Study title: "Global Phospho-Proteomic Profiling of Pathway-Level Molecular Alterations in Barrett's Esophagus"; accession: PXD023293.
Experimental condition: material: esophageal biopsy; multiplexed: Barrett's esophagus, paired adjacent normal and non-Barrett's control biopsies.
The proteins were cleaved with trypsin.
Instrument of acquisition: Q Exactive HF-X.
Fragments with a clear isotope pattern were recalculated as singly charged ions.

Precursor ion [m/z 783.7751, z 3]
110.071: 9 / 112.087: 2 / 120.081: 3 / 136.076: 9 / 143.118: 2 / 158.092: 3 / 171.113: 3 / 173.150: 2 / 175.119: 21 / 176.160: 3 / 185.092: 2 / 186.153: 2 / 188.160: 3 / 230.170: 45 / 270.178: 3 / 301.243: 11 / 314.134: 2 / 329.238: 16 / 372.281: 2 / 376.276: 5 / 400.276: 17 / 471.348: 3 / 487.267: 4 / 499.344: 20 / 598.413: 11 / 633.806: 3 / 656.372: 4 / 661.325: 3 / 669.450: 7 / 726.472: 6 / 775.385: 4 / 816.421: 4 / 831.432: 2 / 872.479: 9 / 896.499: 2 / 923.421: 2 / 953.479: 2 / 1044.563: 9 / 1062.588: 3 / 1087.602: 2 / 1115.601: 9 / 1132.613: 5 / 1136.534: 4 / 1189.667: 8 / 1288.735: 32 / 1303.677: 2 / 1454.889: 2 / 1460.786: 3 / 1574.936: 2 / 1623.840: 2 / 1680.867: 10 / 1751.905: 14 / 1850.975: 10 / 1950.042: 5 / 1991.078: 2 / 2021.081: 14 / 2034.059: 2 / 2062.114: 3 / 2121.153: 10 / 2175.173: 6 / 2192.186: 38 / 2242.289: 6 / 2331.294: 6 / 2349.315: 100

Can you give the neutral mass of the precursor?
2348.303 Da [(m/z − 1.00728) × 3].

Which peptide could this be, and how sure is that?
[+229.1629]-VAVVAGYGDVGK[+229.1629]GC[+57.0215]AQALR
Reliability: near certain

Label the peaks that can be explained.
112.087 R-NH3 immonium | 136.076 Y immonium | 143.118 int. AV-CO | 158.092 y1-NH3 | 171.113 int. AV | 175.119 y1 | 230.170 cleaved tag | 301.243 a1 | 329.238 b1 | 372.281 a2 | 400.276 b2 | 471.348 a3 | 499.344 b3 | 598.413 b4 | 669.450 b5 | 726.472 b6 | 775.385 y7 | 896.499 b14++ | 1189.667 y9 | 1288.735 y10 | 1460.786 y12 | 1574.936 b12 | 1623.840 y13 | 1680.867 y14 | 1751.905 y15 | 1850.975 y16 | 1950.042 y17 | 1991.078 b16 | 2021.081 y18 | 2062.114 b17 | 2349.315 p